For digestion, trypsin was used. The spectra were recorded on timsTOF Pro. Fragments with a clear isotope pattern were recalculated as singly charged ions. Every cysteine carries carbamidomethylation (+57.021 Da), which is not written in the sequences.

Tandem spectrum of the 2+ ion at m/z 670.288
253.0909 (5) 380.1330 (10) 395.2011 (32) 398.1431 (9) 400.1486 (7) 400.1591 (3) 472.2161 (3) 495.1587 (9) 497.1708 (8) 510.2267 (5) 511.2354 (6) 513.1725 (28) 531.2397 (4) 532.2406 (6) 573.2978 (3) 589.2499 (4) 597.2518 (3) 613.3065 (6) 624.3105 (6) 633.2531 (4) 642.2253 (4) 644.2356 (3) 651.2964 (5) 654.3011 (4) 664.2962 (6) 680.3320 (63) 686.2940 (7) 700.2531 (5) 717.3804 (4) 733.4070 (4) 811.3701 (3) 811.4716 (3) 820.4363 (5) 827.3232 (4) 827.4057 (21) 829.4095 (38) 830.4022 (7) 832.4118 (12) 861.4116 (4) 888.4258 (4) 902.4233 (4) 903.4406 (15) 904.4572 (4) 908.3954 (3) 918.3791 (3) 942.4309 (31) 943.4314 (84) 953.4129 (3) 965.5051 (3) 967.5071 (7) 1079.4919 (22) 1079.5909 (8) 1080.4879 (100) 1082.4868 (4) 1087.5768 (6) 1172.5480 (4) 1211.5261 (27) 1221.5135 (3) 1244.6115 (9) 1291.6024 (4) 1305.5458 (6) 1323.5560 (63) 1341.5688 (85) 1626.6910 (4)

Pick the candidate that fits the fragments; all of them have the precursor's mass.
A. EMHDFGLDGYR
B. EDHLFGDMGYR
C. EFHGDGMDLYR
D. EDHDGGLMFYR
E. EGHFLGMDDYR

A.

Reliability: 0.99
Assigned peaks: y3 +GYR at 395.2011, y4 +D at 510.2267, y6 +GL at 680.3320, y7 +F at 827.4057, y8 +D at 942.4309, y9 +H at 1079.4919, b3 +EMH at 398.1431, b4 +D at 513.1725, y9-18^2+ at 531.2397, y10-17^2+ at 597.2518, b3-18 at 380.1330, b4-18 at 495.1587, b5-18 at 642.2253, internal-HDF at 400.1591